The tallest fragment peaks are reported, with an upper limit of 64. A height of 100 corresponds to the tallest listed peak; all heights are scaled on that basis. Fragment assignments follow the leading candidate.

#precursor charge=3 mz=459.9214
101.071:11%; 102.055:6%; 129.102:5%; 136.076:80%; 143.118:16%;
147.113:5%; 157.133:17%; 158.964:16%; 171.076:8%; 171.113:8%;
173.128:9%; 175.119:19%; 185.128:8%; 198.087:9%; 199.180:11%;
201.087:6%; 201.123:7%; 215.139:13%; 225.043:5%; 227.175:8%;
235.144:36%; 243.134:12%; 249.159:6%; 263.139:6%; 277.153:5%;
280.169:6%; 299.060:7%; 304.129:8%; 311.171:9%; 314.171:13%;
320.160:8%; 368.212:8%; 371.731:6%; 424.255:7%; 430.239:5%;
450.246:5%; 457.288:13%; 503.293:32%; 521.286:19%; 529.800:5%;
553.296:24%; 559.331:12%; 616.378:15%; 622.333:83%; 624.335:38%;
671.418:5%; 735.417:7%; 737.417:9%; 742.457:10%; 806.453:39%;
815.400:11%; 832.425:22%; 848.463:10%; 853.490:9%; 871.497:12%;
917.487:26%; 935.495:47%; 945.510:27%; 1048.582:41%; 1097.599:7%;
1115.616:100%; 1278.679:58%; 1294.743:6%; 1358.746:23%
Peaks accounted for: y1 175.119, y4 559.331, y4(2+) 280.169, y7 832.425, y8 945.510, y9(2+) 529.800, y10 1115.616, y11 1278.679, b2 263.139, b3 320.160, y7-NH3 815.400, y9-NH3(2+) 521.286, y10-H2O 1097.599, a2 235.144, imm(Y) 136.076
Peptide matches:
1. VYGLLGTDDLRR [95%]
PTMs: none; Theoretical neutral mass: 1376.7412 Da; Precursor mass error: +0.8 ppm; Matched intensity: 37%; Bond coverage: 7 of 11; Taxon: Candidatus Nitrosocaldus; Neutral mass: 1376.742 Da; Residues the ladder does not order: G6-D8, D9-R11
Further peaks fit a co-eluting peptide: QSIIEAITAM[Oxidation]RK/3 at m/z 459.59, with y1 147.113, y3 450.246, y5 622.333, y6 735.417, y7 806.453, y8 935.495, y9 1048.582

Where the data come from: Organism: Candidatus Nitrosocaldus cavascurensis. The protease used was trypsin. The data come from Q Exactive HF. Processing: isotope clusters collapsed and converted to charge 1; other peaks left as measured.